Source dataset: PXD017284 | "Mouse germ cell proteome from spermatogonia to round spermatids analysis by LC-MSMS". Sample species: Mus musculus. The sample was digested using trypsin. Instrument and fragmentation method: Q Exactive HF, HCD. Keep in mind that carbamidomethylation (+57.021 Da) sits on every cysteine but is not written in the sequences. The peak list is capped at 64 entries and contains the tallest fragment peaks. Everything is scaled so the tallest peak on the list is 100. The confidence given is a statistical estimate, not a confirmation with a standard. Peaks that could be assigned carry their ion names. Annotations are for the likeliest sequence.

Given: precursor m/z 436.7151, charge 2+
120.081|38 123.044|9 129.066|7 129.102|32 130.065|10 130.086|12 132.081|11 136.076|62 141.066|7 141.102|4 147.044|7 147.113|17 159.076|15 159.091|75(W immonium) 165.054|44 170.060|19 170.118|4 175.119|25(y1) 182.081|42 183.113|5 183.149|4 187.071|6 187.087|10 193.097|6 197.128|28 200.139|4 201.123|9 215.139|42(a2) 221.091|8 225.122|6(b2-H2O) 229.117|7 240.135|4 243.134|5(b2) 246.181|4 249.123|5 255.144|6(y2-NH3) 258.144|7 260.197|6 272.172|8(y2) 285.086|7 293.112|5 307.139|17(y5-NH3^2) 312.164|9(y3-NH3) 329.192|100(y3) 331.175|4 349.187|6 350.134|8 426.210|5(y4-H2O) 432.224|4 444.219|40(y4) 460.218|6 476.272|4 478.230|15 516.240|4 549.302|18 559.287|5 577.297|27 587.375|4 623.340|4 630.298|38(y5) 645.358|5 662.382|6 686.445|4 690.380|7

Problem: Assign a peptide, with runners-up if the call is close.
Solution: ELWDGPR - 99%

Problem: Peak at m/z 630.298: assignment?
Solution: That's y5 at m/z 630.298, in other words the last 5 residues (WDGPR), charge 1+.